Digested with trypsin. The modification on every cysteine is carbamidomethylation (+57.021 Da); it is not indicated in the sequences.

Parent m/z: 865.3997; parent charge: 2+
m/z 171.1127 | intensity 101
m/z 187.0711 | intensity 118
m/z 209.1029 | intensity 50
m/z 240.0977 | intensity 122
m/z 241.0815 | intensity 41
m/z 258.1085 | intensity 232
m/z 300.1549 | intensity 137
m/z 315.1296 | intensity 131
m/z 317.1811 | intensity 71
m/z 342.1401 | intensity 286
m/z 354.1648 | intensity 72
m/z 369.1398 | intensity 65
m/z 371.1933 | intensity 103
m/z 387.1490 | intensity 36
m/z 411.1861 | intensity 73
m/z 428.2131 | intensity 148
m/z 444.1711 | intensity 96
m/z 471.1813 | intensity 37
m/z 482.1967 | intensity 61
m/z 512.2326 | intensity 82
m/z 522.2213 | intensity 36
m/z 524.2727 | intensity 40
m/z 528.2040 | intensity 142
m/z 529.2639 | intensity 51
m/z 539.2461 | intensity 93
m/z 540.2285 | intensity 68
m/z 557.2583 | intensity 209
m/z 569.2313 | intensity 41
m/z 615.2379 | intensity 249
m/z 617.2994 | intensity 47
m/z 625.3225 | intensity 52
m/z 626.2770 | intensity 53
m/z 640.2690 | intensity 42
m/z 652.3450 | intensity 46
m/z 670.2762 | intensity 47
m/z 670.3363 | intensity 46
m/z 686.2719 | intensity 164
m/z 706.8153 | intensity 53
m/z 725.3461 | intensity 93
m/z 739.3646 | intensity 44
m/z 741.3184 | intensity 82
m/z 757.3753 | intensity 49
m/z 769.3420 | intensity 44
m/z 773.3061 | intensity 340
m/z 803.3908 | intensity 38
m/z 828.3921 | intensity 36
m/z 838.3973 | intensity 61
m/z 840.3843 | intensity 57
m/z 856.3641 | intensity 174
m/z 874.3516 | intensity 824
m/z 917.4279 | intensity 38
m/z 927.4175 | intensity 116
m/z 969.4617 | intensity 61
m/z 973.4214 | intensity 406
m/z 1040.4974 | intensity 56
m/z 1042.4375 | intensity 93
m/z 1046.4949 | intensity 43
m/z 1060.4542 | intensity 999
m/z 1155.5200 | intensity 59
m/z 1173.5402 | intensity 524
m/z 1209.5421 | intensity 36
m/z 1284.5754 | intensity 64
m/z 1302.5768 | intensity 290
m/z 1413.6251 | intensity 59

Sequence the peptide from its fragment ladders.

For precursor m/z 865.3997 and charge 2+: neutral mass 1728.785 Da.

The y series goes from the C-terminus, and its starting value is water plus a proton (19.018):
y 342.1401: +323.1223 = a gap (could be H + W, in either order)
y 471.1813: +129.0412 = E
y 528.2040: +57.0227 = G
y 615.2379: +87.0339 = S
y 686.2719: +71.0340 = A
y 773.3061: +87.0342 = S
y 874.3516: +101.0455 = T
y 973.4214: +99.0698 = V
y 1060.4542: +87.0328 = S
y 1173.5402: +113.0860 = L/I
y 1302.5768: +129.0366 = E
Subtract the last y ion from the whole peptide (MH+): 427.22 = an open gap

Stepping through the b ions from the N-terminus, beginning from a proton (1.007):
b2 171.1127: +170.1054 = a gap (could be A + V, or G + L/I, in either order)
b3 300.1549: +129.0422 = E
b4 428.2131: +128.0582 = Q
b5 557.2583: +129.0452 = E
b6 670.3363: +113.0780 = L/I
b7 757.3753: +87.0390 = S

Reading, N- to C-terminus: [gap 170.1054]EQELSVTSASGE[gap 323.1223] (unresolved stretches are given as masses). L stands for leucine or isoleucine, which have the same mass.

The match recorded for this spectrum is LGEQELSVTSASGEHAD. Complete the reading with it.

Gap 170.1054 -> LG (170.106)
Gap 323.1223 -> HAD (323.123)
Calculated mass 1728.780 Da; observed 1728.785 Da.

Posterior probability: 99%
Interpreted peaks:
171.1127 → b2
187.0711 → y2-H2O
209.1029 → int(HA)
240.0977 → int(EQ-H2O)
258.1085 → int(EQ)
300.1549 → b3
315.1296 → int(GEQ)
342.1401 → y3
369.1398 → int(EQE-H2O)
371.1933 → int(QEL)
387.1490 → int(EQE)
411.1861 → b4-NH3
428.2131 → b4
444.1711 → int(GEQE)
471.1813 → y4
528.2040 → y5
529.2639 → a5
539.2461 → b5-H2O
540.2285 → b5-NH3
557.2583 → b5
615.2379 → y6
670.3363 → b6
686.2719 → y7
706.8153 → y14-H2O(2+)
739.3646 → b7-H2O
757.3753 → b7
773.3061 → y8
874.3516 → y9
973.4214 → y10
1042.4375 → y11-H2O
1060.4542 → y11
1155.5200 → y12-H2O
1173.5402 → y12
1284.5754 → y13-H2O
1302.5768 → y13
1413.6251 → y14-NH3